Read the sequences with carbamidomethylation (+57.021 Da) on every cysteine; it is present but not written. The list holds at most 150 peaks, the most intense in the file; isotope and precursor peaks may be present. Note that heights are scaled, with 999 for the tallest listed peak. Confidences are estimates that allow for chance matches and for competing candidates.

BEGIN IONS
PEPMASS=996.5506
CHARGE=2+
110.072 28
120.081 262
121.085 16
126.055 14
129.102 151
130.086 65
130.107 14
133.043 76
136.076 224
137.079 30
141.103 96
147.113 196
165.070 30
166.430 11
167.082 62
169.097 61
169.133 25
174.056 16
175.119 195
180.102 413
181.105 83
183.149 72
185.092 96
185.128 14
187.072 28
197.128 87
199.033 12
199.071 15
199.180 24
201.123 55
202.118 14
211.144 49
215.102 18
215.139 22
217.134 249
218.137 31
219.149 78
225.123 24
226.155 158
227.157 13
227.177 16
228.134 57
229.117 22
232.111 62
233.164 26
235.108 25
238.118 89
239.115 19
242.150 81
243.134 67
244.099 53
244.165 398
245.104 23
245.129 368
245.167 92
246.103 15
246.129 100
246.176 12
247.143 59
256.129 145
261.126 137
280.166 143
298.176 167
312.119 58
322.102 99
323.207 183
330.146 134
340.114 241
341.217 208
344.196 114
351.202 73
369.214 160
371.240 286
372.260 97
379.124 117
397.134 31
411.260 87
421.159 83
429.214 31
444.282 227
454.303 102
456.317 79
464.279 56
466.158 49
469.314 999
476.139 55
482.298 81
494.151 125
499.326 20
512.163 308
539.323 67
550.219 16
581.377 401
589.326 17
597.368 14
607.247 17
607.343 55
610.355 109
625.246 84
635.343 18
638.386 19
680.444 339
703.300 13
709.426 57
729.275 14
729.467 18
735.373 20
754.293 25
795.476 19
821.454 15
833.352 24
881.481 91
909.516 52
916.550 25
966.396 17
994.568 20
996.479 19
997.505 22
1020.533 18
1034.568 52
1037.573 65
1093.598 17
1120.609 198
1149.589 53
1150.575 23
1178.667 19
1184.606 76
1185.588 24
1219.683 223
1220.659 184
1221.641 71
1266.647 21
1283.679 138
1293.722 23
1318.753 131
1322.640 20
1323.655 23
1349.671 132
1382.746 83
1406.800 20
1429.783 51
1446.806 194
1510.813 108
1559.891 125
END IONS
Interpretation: APSLLQVVM(ox)QNDVPIPVR
How sure: 0.99
Alternatives: none found
Modifications: oxidation on M9; Chemical formula: C88H150N24O26S; Calculated mass: 1991.0874 Da; Matched intensity: 33%; Bonds covered: 14 of 17; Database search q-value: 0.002; Specificity: one end was not made by the enzyme; Order not shown by the fragments: A1-P2, P14-I15, P16-V17
Assignments:
- a2, 141.103
- b2, 169.097
- y1, 175.119
- a3, 228.134
- b3-H2O, 238.118
- b3, 256.129
- internal-PSL-H2O, 280.166
- internal-PSL, 298.176
- a4, 341.217
- b4-H2O, 351.202
- b4, 369.214
- y3, 371.240
- internal-PSLL, 411.260
- a5, 454.303
- b5, 482.298
- internal-PSLLQ, 539.323
- y5, 581.377
- b6, 610.355
- internal-PSLLQV, 638.386
- y6, 680.444
- b7, 709.426
- y7, 795.476
- y8, 909.516
- y9, 1037.573
- y10-CH4SO, 1120.609
- y10, 1184.606
- y11-CH4SO, 1219.683
- y11-NH3, 1266.647
- y11, 1283.679
- y12-CH4SO, 1318.753
- y12, 1382.746
- y13-CH4SO, 1446.806
- y13, 1510.813
- y14-CH4SO, 1559.891

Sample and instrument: The study covers Spodoptera frugiperda and Trichoplusia ni. Recorded for this sample: strain: Sf21; material: cells; extract: tryptic peptides, high pH reversed-phase prefractionated; method: MaxQuant Andromeda peak list, HCD FTMS. Digested with trypsin. These are deconvoluted peaks, so an ion of higher charge, the precursor included, can appear at its 1+ m/z.